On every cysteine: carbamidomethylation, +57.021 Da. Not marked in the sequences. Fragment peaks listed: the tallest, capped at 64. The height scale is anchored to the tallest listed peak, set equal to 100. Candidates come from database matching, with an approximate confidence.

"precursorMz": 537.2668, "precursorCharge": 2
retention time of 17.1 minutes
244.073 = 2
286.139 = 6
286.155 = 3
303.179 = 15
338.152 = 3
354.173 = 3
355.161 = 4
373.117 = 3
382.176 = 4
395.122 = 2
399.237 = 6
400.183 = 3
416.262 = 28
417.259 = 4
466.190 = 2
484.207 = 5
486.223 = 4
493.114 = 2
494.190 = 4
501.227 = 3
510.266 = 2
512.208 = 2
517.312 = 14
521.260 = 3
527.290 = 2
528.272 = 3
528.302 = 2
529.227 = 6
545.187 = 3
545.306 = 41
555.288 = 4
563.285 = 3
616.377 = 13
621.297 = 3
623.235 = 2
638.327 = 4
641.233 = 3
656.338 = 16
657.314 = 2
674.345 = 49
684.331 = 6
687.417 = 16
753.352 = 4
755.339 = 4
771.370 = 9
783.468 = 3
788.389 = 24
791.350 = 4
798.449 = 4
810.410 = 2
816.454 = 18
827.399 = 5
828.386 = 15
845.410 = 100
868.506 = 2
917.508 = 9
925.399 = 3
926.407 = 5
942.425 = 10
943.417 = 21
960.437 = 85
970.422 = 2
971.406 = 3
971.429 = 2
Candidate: LDGNEELQR (99%)
Precursor error: +3.9 ppm
Backbone bonds with an ion: 7 of 8
Neutral mass: 1072.519 Da
Residues the ladder does not order: Q8-R9
Identified fragments:
286.139: b3
286.155: y2-NH3
303.179: y2
382.176: b4-H2O
399.237: y3-NH3
400.183: b4
416.262: y3
486.223: int. NEEL
501.227: a5
527.290: y4-H2O
528.272: y4-NH3
529.227: b5
545.306: y4
641.233: b6-NH3
656.338: y5-H2O
657.314: y5-NH3
674.345: y5
771.370: y6-NH3
788.389: y6
827.399: y7-H2O
828.386: y7-NH3
845.410: y7
942.425: y8-H2O
943.417: y8-NH3
960.437: y8

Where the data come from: Taxon: Adineta vaga. The sample: material: whole animal soluble protein extract. The proteins had been digested by trypsin. Instrument used: timsTOF Pro.